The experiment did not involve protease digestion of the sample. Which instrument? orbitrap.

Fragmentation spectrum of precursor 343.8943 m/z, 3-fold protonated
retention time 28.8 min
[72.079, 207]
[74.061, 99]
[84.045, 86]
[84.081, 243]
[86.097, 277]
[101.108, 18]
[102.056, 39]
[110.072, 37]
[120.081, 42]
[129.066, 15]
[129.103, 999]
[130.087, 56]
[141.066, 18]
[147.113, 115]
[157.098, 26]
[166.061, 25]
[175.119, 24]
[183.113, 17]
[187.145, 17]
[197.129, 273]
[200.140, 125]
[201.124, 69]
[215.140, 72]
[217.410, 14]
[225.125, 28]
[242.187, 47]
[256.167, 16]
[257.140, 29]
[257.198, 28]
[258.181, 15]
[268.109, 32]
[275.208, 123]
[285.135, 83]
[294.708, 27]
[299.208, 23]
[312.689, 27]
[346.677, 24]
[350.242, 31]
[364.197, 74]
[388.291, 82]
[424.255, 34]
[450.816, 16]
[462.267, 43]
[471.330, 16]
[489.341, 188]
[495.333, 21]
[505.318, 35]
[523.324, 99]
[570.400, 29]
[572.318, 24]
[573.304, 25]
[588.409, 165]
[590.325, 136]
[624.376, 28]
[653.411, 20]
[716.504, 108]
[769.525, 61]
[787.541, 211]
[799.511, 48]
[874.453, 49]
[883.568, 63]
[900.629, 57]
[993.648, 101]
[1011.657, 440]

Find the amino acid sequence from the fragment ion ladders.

Neutral precursor mass: 1028.661 Da, from m/z 343.8943 at charge 3+.

y series, C-terminal residue first, counted from water plus a proton (19.018):
y1 147.113: +128.095 = K
y2 275.208: +128.095 = K
y3 388.291: +113.083 = L/I
y4 489.341: +101.050 = T
y5 588.409: +99.068 = V
y6 716.504: +128.095 = K
y7 787.541: +71.037 = A
y8 900.629: +113.088 = L/I
Going from the last y ion to the whole peptide (MH+): 129.04 = E

The spectrum matches ELAKVTIKK, whose calculated mass is 1028.659 Da. These steps cannot tell L from I.

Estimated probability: 0.99
Peak identities: 72.079 imm. V, 74.061 y1 2+, 84.045 imm. E-H2O, 84.081 imm. K-NH3, 86.097 imm. L/I, 101.108 imm. K, 102.056 a1, 129.103 y1-H2O, 130.087 y1-NH3, 147.113 y1, 183.113 internal VT-H2O, 200.140 internal AK, 201.124 internal VT, 215.140 a2, 225.125 b2-H2O, 242.187 internal IK, 257.198 y2-H2O, 258.181 y2-NH3, 275.208 y2, 294.708 y5 2+, 299.208 internal AKV, 312.689 b6-H2O 2+, 350.242 y6-NH3 2+, 388.291 y3, 424.255 b4-H2O, 450.816 y8 2+, 471.330 y4-H2O, 489.341 y4, 523.324 b5-H2O, 570.400 y5-H2O, 588.409 y5, 624.376 b6-H2O, 716.504 y6, 769.525 y7-H2O, 787.541 y7, 883.568 b8, 900.629 y8